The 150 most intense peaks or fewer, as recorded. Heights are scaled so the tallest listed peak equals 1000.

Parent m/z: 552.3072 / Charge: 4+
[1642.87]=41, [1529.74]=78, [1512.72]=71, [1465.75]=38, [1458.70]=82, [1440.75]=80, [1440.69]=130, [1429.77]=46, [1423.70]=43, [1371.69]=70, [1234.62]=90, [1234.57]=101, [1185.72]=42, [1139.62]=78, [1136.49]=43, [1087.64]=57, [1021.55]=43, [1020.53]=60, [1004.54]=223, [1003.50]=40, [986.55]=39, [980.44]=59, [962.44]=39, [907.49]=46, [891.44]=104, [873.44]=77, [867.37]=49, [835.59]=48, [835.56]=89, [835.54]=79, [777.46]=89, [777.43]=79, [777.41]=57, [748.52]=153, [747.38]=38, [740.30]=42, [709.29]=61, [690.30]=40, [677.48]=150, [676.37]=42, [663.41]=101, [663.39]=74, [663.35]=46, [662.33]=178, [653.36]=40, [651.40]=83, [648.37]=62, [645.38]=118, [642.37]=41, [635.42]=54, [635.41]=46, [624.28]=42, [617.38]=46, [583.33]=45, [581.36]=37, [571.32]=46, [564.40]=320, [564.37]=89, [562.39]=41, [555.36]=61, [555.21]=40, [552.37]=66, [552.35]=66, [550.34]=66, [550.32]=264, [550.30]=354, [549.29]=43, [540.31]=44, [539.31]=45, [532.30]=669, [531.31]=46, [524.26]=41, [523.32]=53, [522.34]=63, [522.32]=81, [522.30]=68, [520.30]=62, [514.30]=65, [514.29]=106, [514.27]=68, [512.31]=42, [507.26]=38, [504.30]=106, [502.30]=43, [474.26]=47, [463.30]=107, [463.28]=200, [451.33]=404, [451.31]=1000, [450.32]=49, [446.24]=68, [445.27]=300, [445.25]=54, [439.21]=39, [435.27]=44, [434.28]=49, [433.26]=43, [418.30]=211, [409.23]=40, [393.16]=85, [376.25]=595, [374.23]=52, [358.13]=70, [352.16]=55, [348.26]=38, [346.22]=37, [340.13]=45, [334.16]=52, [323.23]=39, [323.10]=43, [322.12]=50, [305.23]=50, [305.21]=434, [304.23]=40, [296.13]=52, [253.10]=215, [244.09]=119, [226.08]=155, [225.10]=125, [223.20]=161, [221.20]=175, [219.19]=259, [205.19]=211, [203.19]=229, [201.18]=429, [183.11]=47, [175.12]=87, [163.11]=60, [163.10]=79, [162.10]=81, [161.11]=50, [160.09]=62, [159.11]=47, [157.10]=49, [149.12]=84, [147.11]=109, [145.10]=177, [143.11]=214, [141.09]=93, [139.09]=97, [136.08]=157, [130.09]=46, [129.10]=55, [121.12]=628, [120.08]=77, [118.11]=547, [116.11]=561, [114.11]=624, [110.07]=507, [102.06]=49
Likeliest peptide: [+304.2054]-ASSLNENVDHSALLK[+304.2054] (near certain, 99%)
PTMs: an iTRAQ 8-plex tag on the N-terminus and an iTRAQ 8-plex tag on K15
Theoretical neutral mass: 2205.2215 Da
Share of listed intensity explained: 47%
Bond coverage: 13 of 14
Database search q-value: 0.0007
Protein match: PDZ domain-containing protein (PPP1R9B, A0ABI7YZX7)
Fragment ions:
451.31,y1
532.30,b3-H2O
121.12,tag reporter
114.11,tag reporter
376.25,b1
116.11,tag reporter
118.11,tag reporter
110.07,Imm-H
305.21,intact tag
564.40,y2
445.27,b2-H2O
550.32,b3
463.28,b2
748.52,y4
677.48,y3
1440.69,b11-H2O
645.38,b4-H2O
1234.62,b9
835.56,y5
1458.70,b11
522.32,a3
777.43,b5
1529.74,b12
663.39,b4
1512.72,b12-NH3
1371.69,b10
358.13,internal-NEN
1020.53,b7
1087.64,y7
352.16,internal-VDH
102.06,Imm-E
907.49,y14-NH3^2
1429.77,y10
642.37,y9-NH3^2
1003.50,b7-NH3
348.26,a1

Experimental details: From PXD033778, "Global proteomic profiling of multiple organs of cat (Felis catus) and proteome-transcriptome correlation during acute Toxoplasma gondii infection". The analysed material came from Felis catus. Recorded for this sample: time: 7 days post-infection. Peptides were produced with trypsin as the protease. Acquired on TripleTOF 5600.